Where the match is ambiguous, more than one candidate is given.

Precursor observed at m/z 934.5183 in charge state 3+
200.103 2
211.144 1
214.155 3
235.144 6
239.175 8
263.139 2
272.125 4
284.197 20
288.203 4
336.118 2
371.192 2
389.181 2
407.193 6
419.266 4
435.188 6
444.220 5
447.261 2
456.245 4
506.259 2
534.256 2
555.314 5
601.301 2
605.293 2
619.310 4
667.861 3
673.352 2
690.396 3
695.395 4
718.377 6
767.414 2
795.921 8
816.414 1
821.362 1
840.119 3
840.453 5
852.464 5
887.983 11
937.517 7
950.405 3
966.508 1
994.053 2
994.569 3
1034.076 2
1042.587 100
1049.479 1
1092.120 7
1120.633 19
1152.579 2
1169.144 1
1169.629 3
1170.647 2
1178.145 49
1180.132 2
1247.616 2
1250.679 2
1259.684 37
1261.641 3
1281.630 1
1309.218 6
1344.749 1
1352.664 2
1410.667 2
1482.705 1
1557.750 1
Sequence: LAVYN[Deamidated]GVPLVALGAQPENLPNRPEIR, 99%
Theoretical neutral mass: 2800.5236 Da | Precursor mass error: +3.4 ppm | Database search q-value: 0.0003 | Residues whose order the peaks leave open: L1-A2, A14-Q15, P16-E24, I25-R26
Fragment annotation: 200.103 = int AQ | 211.144 = int PL | 235.144 = int VY-CO | 263.139 = int VY | 272.125 = int N[Deamidated]GV | 284.197 = b3+ | 288.203 = y2+ | 336.118 = int YN[Deamidated]G | 419.266 = a4+ | 435.188 = int VYN[Deamidated]G | 447.261 = b4+ | 601.301 = b6-H2O+ | 619.310 = b6+ | 667.861 = y11++ | 718.377 = b7+ | 767.414 = y13++ | 795.921 = y14++ | 840.119 = y23+++ | 840.453 = y23+++ iso1 | 852.464 = y15++ | 887.983 = y16++ | 937.517 = y17++ | 994.053 = y18++ | 1034.076 = y19-NH3++ | 1042.587 = y19++ | 1092.120 = y20++ | 1120.633 = y21++ | 1169.144 = y22-H2O++ | 1169.629 = y22-NH3++ | 1178.145 = y22++ | 1250.679 = y23-H2O++ | 1259.684 = y23++ | 1309.218 = y24++

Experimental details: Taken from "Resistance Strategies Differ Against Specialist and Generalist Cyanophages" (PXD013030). Experimental condition: organism: Synechococcus; treatment: cyanophage infection. Peptides were produced with trypsin as the protease. Spectra were acquired by HCD fragmentation; the instrument was Q Exactive.